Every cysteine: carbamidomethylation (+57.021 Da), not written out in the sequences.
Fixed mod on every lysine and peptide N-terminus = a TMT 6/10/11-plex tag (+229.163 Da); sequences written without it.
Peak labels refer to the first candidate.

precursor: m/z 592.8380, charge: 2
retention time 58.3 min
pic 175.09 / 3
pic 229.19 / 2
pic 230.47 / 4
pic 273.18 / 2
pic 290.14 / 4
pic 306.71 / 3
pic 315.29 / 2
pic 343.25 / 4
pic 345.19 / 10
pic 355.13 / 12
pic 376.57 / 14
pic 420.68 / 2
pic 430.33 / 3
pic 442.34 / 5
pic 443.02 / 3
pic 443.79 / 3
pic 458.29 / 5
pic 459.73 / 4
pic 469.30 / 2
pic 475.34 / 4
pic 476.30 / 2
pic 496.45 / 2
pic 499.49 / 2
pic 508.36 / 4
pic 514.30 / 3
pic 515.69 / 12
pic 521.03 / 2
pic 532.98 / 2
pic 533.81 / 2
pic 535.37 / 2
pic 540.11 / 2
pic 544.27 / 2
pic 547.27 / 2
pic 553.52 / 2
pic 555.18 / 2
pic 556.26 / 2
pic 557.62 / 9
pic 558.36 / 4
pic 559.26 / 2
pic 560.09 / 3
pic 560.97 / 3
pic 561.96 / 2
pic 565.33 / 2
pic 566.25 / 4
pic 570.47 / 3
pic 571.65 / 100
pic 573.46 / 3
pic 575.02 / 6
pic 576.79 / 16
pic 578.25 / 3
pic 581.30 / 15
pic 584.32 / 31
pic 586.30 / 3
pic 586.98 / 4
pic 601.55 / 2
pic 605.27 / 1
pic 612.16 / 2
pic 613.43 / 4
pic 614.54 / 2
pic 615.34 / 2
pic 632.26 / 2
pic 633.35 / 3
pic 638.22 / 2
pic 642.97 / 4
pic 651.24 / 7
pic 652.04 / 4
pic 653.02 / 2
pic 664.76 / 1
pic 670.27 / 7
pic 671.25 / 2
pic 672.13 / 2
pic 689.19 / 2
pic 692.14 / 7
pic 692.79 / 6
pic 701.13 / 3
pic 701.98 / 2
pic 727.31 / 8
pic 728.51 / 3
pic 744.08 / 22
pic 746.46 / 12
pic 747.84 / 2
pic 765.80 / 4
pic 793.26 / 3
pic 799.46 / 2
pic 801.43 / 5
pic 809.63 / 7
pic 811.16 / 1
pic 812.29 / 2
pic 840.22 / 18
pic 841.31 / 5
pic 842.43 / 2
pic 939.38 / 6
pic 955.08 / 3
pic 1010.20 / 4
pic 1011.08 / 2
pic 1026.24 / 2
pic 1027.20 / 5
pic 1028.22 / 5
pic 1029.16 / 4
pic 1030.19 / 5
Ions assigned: y(1)+ +R at 175.09, y(6)+ at 670.27, y(7)+ +G at 727.31, b(2)+ +DL at 458.29, b(7)+ at 939.38, a(2)+ at 430.33, y(3)+ or b(1)+ at 345.19, y(8)+ or b(6)+ at 840.22, y(6)+ isotope at 671.25, y(7)+ isotope at 728.51
Plausible peptides: {"DLGPPMVAR": "98%"}
PTMs: only the fixed ones
Theoretical neutral mass: 1183.6586 Da
Mass error: +2.4 ppm
Explained intensity: 12%
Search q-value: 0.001
Residues the ladder does not order: D1-L2, P4-V7

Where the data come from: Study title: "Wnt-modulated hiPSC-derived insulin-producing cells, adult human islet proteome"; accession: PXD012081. Taxon: Homo sapiens. Sample conditions: run type: fraction series; material: hiPSC-derived pancreatic endocrine cells and adult pancreatic islets (mixed in TMT pool); extract: basic pH reversed-phase peptide fraction. For digestion, trypsin was used. MS/MS on Orbitrap Fusion, fragmentation by CID. Fragment m/z values are accurate only to about 0.5.